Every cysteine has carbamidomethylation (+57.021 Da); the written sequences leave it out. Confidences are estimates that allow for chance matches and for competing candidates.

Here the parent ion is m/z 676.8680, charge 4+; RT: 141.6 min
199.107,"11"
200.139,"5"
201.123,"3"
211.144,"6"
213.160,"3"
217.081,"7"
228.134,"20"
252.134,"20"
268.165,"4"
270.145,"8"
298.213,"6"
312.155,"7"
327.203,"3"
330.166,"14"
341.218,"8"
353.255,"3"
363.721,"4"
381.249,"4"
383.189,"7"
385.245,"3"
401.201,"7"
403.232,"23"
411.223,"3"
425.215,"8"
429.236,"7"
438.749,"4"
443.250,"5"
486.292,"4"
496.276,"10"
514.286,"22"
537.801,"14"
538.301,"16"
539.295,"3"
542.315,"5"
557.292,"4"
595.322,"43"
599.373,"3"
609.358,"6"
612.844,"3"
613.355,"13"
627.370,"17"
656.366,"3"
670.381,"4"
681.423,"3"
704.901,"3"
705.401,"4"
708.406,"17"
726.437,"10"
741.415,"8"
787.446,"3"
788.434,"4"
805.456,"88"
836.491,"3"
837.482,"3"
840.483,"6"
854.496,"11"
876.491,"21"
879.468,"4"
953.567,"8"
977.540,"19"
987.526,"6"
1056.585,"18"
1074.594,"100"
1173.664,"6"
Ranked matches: none found

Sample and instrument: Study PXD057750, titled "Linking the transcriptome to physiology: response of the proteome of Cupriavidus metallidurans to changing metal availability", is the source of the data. Derived from Cupriavidus metallidurans CH34. The peptides result from digestion with trypsin. Tandem mass spectra were obtained on Orbitrap Exploris 480 by means of HCD fragmentation.